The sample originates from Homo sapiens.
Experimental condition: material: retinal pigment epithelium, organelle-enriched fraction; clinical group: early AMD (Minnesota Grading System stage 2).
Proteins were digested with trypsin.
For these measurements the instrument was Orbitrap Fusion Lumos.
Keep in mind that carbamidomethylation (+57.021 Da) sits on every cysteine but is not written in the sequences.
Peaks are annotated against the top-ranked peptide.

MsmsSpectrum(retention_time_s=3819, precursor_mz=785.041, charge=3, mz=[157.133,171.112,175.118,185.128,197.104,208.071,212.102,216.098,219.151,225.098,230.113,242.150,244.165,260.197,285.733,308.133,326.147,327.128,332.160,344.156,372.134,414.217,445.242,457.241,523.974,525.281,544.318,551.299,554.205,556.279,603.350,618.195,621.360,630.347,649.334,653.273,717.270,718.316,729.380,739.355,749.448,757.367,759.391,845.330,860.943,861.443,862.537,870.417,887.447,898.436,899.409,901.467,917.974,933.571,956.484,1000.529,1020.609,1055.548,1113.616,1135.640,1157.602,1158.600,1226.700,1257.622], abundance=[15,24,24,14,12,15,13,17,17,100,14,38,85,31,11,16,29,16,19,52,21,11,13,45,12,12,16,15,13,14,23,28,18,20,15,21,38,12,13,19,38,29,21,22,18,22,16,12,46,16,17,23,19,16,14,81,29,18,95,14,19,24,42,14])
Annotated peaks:
y2 +LK: 260.20
y5 +DFV: 621.36
y6 +K: 749.45
y7 +I: 862.54
y8 +A: 933.57
y9 +S: 1020.61
y10 +D: 1135.64
b2 +SH: 225.10
b3 +M[+15.9949]: 372.13
b5 +MD: 618.20
b6 +V: 717.27
b7 +Q: 845.33
y5-H2O: 603.35
b3-CH4SO: 308.13
b5-CH4SO: 554.21
b6-CH4SO: 653.27
a2: 197.10
Proposed sequence: SHM[+15.9949]MDVQGSTQDSAIKDFVLK (prob. 90%); or SHMM[+15.9949]DVQGSTQDSAIKDFVLK (prob. 10%)
Modifications: oxidation on M3; Intensity explained: 28%; Bonds covered: 12 of 20; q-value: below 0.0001; Source protein: Protein disulfide-isomerase A4 (PDIA4, P13667); Taxon: Homo sapiens; Order not shown by the fragments: S1-H2, M4-D5, G8-Q11, D17-V19, L20-K21
Further peaks fit a co-eluting peptide: NTQIIIQEESGIPK (2+, m/z 785.43): b2 216.10, y2 244.17, b3 344.16, b4 457.24, y6 630.35, y7 759.39, y8 887.45, y9 1000.53, y10 1113.62, y11 1226.70